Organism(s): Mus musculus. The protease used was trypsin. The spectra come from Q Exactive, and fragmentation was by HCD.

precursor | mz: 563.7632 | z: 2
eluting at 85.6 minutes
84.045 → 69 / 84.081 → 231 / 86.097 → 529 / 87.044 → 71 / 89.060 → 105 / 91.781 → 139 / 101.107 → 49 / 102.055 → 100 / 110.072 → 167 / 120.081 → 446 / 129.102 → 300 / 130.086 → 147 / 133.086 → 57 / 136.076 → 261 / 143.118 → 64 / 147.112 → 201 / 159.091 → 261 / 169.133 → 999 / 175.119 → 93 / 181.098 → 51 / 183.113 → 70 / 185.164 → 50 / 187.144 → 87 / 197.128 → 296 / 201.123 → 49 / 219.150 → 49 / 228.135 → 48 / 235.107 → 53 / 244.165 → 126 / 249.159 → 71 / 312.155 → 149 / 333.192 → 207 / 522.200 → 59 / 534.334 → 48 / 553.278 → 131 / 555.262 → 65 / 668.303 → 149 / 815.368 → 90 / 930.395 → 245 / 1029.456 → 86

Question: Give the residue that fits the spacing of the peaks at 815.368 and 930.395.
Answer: A gap of 115.027 fits aspartate (D), residue mass 115.027.

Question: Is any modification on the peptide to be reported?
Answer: Yes, the peptide has deamidation on N5.

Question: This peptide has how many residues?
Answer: Peptide length = 9 residues.

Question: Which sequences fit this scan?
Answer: PVDFN(deam)GYWK 0.99

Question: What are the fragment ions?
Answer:
- immonium K-NH3, 84.081
- immonium K, 101.107
- immonium F, 120.081
- y1-H2O+, 129.102
- y1-NH3+, 130.086
- immonium Y, 136.076
- y1+, 147.112
- immonium W, 159.091
- a2+, 169.133
- b2+, 197.128
- b3+, 312.155
- y2+, 333.192
- int N(deam)GYW, 522.200
- y4+, 553.278
- y5+, 668.303
- y6+, 815.368
- y7+, 930.395
- y8+, 1029.456

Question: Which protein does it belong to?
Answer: Retinol-binding protein 1 (Rbp1, Q00915), residues 2 to 10.

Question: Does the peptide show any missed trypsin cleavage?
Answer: No missed cleavages.

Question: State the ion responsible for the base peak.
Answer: m/z 169.133 represents a2+, namely the first 2 residues (PV), charge 1+, minus CO.